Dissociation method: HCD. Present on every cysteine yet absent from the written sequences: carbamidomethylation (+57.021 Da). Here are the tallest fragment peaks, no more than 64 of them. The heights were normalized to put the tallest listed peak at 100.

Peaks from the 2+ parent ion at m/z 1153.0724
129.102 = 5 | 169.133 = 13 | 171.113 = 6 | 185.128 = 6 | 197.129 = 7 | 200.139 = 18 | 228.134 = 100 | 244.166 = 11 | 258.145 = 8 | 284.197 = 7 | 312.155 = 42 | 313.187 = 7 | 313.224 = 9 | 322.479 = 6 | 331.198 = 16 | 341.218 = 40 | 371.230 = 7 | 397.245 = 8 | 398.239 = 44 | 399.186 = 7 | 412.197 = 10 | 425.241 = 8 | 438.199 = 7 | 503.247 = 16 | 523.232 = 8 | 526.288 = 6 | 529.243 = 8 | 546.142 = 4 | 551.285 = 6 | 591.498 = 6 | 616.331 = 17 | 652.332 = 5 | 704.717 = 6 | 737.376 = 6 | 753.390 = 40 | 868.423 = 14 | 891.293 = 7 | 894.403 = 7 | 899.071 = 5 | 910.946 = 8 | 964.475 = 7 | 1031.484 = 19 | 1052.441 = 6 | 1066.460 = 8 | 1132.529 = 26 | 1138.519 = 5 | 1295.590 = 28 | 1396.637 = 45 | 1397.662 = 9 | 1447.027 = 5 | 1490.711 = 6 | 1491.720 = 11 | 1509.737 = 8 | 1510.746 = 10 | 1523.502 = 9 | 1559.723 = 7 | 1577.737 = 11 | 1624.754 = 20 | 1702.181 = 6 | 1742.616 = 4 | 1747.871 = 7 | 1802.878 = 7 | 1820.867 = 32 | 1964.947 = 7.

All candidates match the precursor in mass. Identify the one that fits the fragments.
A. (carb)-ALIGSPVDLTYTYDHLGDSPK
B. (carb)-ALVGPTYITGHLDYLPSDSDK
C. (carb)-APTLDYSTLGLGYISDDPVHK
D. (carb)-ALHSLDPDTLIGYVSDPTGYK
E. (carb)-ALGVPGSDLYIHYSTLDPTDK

Best fit: A

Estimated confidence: 99%
Marked peaks: 129.102 [y1-H2O], 169.133 [internal-PV-CO], 171.113 [internal-IG], 197.129 [internal-PV], 200.139 [a2], 228.134 [b2], 244.166 [y2], 258.145 [internal-IGS], 284.197 [internal-LIG], 312.155 [internal-PVD], 313.187 [y3-H2O], 313.224 [a3], 331.198 [y3], 341.218 [b3], 371.230 [internal-LIGS], 398.239 [b4], 399.186 [internal-SPVD], 425.241 [internal-PVDL], 503.247 [y5], 526.288 [internal-PVDLT], 529.243 [internal-YDHL], 616.331 [y6], 753.390 [y7], 868.423 [y8], 910.946 [y16++], 1031.484 [y9], 1132.529 [y10], 1295.590 [y11], 1396.637 [y12], 1491.720 [y13-H2O], 1509.737 [y13], 1510.746 [y13 isotope], 1624.754 [y14], 1802.878 [b16], 1820.867 [y16], 1964.947 [y18]